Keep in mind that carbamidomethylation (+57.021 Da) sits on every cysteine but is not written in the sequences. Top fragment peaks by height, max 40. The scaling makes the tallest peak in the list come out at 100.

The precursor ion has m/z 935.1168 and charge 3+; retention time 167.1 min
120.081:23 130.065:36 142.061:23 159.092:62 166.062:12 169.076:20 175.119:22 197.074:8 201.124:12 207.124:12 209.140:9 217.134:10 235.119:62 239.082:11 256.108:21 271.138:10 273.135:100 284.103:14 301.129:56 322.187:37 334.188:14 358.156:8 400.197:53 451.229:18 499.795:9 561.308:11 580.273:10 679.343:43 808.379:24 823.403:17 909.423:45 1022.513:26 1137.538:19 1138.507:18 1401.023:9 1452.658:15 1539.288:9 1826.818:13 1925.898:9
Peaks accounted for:
175.12	y1 +R
322.19	y2 +F
451.23	y3 +E
580.27	y4 +E
679.34	y5 +V
808.38	y6 +E
909.42	y7 +T
1022.51	y8 +I
1137.54	y9 +D
1452.66	y12 +DEA
1826.82	y15 +NLF
1925.90	y16 +V
301.13	b2 +NW
400.20	b3 +V
284.10	b2-NH3
273.14	a2
207.12	int. PH-CO
235.12	int. PH
334.19	int. PHV
120.08	Imm-F
159.09	Imm-W
Sequences that fit: {"NWVMIPHVNLFDEADITEVEEFR": 0.99}
PTMs: none | Monoisotopic mass: 2802.3323 Da | Bond coverage: 14 of 22 | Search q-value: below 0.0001 | From protein: Acetyltransferase component of pyruvate dehydrogenase complex (aceF, B4F0Y7) | Organism: Proteus mirabilis | Measured neutral mass: 2802.329 Da | Stretches of unproven order: N1-W2, M4-H7, N9-F11, D12-A14

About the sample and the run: Organisms in this study: Candida albicans and Proteus mirabilis HI4320. The sample: strain: HI4320; medium: KBM cell culture medium; treatment: none (unconditioned medium); time: 5 h. Digest: trypsin. Data acquired on Q Exactive HF.